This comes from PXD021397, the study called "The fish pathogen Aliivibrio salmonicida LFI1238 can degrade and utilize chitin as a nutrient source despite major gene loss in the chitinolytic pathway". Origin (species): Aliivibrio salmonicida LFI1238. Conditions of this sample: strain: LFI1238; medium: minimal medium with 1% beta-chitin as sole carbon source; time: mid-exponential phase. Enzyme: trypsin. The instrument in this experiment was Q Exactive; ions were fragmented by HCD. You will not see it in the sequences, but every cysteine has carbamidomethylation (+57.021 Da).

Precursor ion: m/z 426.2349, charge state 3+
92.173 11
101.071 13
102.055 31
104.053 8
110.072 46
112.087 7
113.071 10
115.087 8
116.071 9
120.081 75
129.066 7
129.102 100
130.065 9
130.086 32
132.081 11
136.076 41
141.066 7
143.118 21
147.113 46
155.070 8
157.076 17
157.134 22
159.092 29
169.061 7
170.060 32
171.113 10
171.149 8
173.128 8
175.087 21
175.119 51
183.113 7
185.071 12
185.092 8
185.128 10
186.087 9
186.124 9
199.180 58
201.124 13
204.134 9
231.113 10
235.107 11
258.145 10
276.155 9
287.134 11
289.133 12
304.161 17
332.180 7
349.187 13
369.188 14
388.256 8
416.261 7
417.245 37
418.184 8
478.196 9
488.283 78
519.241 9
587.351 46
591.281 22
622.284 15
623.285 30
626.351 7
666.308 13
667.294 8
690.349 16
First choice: M[+15.9949]DKSIVVAIER
Est. probability: 99%
Mods: oxidation on M1 | Error: -2.2 ppm | Intensity explained: 27% | Bond coverage: 7 of 10 | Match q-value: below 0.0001 | Protein: Small ribosomal subunit protein uS17 (rpsQ, B6EPT4) | Position in protein: 17-27 | Species: Aliivibrio salmonicida | Precursor neutral mass: 1275.683 Da | Residues whose order the peaks leave open: M1-S4
Peak identities: 102.055 = imm. E, 104.053 = imm. M, 112.087 = imm. R-NH3, 175.119 = y1, 287.134 = y2-NH3, 304.161 = y2, 417.245 = y3, 478.196 = b4, 488.283 = y4, 587.351 = y5, 591.281 = b5, 626.351 = b6-CH4SO, 690.349 = b6